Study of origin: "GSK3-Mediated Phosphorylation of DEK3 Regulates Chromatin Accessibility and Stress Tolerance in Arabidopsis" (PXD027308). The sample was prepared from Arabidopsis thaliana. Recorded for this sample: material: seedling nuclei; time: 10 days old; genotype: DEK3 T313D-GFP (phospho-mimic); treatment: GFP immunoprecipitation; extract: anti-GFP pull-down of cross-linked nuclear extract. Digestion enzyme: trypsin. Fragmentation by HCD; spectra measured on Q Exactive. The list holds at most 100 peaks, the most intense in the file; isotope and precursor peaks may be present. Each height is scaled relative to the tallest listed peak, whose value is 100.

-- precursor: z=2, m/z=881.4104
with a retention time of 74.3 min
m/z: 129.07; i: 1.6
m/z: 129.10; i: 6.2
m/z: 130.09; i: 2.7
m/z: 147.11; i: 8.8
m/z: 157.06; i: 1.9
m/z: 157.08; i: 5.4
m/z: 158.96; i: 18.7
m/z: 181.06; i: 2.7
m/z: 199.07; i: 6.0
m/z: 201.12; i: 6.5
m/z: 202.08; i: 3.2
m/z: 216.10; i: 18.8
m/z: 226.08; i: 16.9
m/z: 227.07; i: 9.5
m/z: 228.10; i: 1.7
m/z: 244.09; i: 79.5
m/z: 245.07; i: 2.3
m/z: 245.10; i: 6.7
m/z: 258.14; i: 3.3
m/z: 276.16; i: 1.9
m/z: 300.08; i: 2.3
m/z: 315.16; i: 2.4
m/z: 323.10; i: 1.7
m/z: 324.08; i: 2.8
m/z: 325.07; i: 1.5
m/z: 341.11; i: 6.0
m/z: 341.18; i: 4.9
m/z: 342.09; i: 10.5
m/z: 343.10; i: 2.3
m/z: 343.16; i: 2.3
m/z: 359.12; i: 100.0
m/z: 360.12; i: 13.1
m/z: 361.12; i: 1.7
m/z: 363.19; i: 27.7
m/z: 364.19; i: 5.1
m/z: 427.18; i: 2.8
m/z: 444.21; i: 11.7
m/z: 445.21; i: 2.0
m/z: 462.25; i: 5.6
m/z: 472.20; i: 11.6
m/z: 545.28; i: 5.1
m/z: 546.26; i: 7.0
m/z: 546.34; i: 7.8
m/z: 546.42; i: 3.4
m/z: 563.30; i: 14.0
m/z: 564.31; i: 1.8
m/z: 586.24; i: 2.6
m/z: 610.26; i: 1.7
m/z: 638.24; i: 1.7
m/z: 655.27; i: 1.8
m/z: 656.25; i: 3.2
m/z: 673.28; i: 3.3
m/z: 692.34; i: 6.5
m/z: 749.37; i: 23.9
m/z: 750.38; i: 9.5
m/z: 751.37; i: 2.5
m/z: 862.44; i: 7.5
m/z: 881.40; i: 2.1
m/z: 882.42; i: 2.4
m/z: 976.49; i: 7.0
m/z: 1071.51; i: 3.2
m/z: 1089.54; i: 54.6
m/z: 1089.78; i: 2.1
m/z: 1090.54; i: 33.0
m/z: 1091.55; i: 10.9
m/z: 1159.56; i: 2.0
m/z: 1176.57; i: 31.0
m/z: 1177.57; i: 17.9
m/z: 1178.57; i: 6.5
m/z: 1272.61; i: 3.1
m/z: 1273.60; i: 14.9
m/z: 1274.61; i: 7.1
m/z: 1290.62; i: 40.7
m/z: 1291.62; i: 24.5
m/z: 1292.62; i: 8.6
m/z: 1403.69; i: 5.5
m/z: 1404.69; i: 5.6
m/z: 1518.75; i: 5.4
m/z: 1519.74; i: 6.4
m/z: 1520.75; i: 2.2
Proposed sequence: NEDINSP(+15.99)NLGETVSEK
Match confidence: probable
Calculated mass: 1760.8065 Da
Cleavages seen: 14 of 15
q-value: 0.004
Neutral mass: 1760.806 Da
Fragment matches:
- 129.10: y1-H2O
- 130.09: y1-NH3
- 147.11: y1
- 201.12: int. TV
- 202.08: int. NS
- 216.10: a2
- 226.08: b2-H2O
- 227.07: b2-NH3
- 228.10: int. P(+15.99)N
- 244.09: b2
- 245.07: int. ED
- 245.10: b2+i
- 258.14: y2-H2O
- 276.16: y2
- 315.16: int. INS
- 341.11: b3-H2O
- 341.18: int. P(+15.99)NL
- 342.09: b3-NH3
- 343.10: b3-NH3+i
- 343.16: int. DIN
- 359.12: b3
- 360.12: b3+i
- 361.12: b3+2i
- 363.19: y3
- 364.19: y3+i
- 444.21: a4
- 445.21: a4+i
- 462.25: y4
- 472.20: b4
- 545.28: y10^2
- 563.30: y5
- 586.24: b5
- 655.27: b6-H2O
- 656.25: b6-NH3
- 673.28: b6
- 692.34: y6
- 749.37: y7
- 750.38: y7+i
- 751.37: y7+2i
- 862.44: y8
- 881.40: prec^2
- 976.49: y9
- 1089.54: y10
- 1090.54: y10+i
- 1091.55: y10+2i
- 1176.57: y11
- 1177.57: y11+i
- 1178.57: y11+2i
- 1272.61: y12-H2O
- 1273.60: y12-NH3
- 1274.61: y12-NH3+i
- 1290.62: y12
- 1291.62: y12+i
- 1292.62: y12+2i
- 1403.69: y13
- 1404.69: y13+i